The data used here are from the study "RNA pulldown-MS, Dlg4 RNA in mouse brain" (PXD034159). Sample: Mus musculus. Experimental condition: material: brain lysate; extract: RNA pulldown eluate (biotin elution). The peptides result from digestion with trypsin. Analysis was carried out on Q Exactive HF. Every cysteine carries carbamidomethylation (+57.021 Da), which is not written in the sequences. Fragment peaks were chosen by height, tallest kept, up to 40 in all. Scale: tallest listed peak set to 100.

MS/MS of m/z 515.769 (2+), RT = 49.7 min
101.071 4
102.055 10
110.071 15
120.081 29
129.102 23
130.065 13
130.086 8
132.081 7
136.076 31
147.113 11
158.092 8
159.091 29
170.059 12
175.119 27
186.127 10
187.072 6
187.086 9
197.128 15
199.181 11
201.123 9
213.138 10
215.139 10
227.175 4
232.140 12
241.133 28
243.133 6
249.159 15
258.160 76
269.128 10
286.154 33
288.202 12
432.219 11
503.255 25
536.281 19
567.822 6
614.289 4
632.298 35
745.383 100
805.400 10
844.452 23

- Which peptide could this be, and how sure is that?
  - WVIEAAEGR	0.99

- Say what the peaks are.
  175.119 (y1 +R); 232.140 (y2 +G); 432.219 (y4 +AE); 503.255 (y5 +A); 632.298 (y6 +E); 745.383 (y7 +I); 844.452 (y8 +V); 286.154 (b2 +WV); 158.092 (y1-NH3); 614.289 (y6-H2O); 258.160 (a2); 187.072 (internal EG); 215.139 (internal IE-CO); 243.133 (internal IE); 102.055 (E immonium); 159.091 (W immonium)

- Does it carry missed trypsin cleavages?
  No.

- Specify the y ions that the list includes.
  y1, y2, y4, y5, y6, y7 and y8.

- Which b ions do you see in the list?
  b2.